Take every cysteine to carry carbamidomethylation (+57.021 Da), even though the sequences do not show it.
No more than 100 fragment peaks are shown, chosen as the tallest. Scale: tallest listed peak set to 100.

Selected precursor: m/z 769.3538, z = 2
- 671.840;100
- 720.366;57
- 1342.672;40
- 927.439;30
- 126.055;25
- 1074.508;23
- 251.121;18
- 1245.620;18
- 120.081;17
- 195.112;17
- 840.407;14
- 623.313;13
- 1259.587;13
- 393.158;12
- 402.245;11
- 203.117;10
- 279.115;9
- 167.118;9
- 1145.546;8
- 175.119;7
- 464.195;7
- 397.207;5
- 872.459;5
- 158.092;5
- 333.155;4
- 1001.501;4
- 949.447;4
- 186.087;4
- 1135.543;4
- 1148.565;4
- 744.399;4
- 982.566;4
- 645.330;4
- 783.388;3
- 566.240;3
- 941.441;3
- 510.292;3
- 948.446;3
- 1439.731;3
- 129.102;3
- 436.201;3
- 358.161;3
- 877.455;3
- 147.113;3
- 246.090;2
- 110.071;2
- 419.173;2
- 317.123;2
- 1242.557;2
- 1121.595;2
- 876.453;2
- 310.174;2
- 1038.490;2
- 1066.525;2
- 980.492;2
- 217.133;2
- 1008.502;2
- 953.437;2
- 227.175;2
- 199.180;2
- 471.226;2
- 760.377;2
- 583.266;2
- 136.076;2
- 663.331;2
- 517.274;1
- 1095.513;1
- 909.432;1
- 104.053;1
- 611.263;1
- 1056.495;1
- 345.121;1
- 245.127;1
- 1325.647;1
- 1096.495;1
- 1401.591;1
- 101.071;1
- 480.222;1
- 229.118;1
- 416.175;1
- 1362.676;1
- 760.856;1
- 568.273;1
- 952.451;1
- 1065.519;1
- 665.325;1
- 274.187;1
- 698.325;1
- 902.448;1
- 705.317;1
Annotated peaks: 147.113: y1 +K | 310.174: y2 +Y | 397.207: y3 +S | 510.292: y4 +L | 783.388: y7 +GTD | 840.407: y8 +G | 927.439: y9 +S | 1074.508: y10 +F | 1145.546: y11 +A | 1259.587: y12 +N | 279.115: b2 +FM | 393.158: b3 +N | 464.195: b4 +A | 611.263: b5 +F | 129.102: y1-H2O | 909.432: y9-H2O | 1056.495: y10-H2O | 1242.557: y12-NH3 | 251.121: a2 | 436.201: a4 | 583.266: a5 | 333.155: int NAF | 104.053: imm. M | 120.081: imm. F | 136.076: imm. Y
Assignment: FMNAFSGGTDLSYK
Match confidence: 99%
Modified residues: none; Formula: C69H100N16O22S; Calculated monoisotopic mass: 1536.6919 Da; Neutral mass: 1536.693 Da

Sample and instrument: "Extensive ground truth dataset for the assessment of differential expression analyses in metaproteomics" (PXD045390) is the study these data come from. Enzymatic digestion was performed using trypsin. Tandem mass spectra were obtained on Orbitrap Exploris 480 by means of HCD fragmentation.